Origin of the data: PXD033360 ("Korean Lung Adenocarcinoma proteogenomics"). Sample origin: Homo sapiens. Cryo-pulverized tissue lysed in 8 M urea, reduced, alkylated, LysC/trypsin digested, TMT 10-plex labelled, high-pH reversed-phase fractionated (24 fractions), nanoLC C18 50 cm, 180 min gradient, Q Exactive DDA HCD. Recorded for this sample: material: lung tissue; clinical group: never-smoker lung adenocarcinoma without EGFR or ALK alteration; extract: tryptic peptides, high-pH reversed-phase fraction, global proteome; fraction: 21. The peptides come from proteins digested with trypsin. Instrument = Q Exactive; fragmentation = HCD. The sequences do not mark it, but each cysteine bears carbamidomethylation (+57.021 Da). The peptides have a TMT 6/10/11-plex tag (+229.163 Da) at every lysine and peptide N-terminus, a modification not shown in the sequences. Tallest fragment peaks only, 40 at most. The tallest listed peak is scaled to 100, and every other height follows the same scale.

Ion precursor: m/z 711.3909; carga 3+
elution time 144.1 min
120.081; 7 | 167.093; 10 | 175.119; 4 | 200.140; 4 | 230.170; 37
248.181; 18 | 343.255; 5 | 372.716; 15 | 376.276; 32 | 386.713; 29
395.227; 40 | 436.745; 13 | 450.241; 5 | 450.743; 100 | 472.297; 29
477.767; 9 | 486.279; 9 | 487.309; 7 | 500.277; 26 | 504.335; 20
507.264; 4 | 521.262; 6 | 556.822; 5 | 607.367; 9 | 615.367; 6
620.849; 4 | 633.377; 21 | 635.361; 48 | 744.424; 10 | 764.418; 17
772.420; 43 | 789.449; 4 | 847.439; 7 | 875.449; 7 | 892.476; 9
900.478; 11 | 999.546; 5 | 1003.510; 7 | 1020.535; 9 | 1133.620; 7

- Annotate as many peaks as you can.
  230.170: whole tag | 343.255: b1 | 376.276: y1 | 386.713: b4²⁺ | 450.743: b5²⁺ | 472.297: b2 | 487.309: y2-NH3 | 500.277: b6²⁺ | 504.335: y2 | 556.822: b7²⁺ | 607.367: a3 | 615.367: y3-H2O | 620.849: b8²⁺ | 633.377: y3 | 635.361: b3 | 744.424: a4 | 764.418: y4 | 772.420: b4 | 875.449: y5-NH3 | 892.476: y5 | 900.478: b5 | 999.546: b6 | 1003.510: y6-NH3 | 1020.535: y6 | 1133.620: y7

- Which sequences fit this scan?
  LEYHQVIQQMEQK
Match probability: 99%
Next best: none in contention